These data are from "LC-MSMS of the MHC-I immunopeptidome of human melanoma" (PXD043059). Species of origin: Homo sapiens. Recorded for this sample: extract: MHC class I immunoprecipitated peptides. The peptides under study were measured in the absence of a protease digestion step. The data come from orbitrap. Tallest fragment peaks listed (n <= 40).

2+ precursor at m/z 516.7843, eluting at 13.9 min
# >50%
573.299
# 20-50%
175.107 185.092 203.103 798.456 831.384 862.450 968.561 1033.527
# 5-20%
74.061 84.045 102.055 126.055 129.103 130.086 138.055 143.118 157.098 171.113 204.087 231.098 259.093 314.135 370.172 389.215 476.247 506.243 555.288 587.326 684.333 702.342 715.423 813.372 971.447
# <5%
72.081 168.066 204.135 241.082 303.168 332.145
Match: AVM[+15.9949]KNQVAR
Reliability: 90%
Modifications: oxidation on M3
Theoretical neutral mass: 1031.5546 Da
Precursor error: -0.5 ppm
Stretches of unproven order: A1-V2, N5-R9
Explained peaks: 587.33 y(5) | 715.42 y(6) | 862.45 y(7) | 171.11 b(2) | 798.46 y(7)-CH4SO | 143.12 a(2) | 72.08 immonium V | 84.05 immonium Q-NH3